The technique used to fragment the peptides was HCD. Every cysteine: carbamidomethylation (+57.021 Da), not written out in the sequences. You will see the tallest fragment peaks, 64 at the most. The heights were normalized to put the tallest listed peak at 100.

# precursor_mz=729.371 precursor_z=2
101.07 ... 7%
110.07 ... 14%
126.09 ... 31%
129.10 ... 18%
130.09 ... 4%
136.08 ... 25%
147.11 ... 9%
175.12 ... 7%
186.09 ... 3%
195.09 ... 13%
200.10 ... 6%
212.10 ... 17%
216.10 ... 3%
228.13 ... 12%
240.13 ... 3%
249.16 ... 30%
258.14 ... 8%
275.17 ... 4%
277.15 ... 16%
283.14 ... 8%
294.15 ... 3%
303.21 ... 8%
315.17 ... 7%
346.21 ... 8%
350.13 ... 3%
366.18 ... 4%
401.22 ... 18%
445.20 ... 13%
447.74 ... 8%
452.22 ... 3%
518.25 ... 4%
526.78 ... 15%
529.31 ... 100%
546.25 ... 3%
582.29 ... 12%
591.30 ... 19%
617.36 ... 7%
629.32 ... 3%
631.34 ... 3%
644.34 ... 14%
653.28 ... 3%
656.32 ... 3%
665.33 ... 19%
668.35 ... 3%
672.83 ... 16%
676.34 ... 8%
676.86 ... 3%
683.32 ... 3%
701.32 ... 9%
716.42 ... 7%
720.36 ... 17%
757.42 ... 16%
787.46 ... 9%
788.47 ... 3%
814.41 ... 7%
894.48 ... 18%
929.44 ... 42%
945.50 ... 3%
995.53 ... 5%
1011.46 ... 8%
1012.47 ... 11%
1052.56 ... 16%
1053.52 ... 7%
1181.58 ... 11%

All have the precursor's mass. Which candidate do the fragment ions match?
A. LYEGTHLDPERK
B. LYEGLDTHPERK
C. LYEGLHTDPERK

The peptide is LYEGTHLDPERK (A).

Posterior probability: 99%
Fragment ions:
mz,ion
110.07,immonium H
129.10,y1-H2O
130.09,y1-NH3
136.08,immonium Y
147.11,y1
249.16,a2
277.15,b2
303.21,y2
350.13,internal-YEG
366.18,internal-HLD
445.20,b4-H2O
447.74,y7 2+
526.78,y9 2+
529.31,y4
546.25,b5-H2O
582.29,y10-H2O 2+
591.30,y10 2+
644.34,y5
656.32,b11 2+
672.83,y11 2+
683.32,b6-H2O
701.32,b6
720.36,p-H2O 2+
757.42,y6
814.41,b7
894.48,y7
929.44,b8
995.53,y8
1052.56,y9
1181.58,y10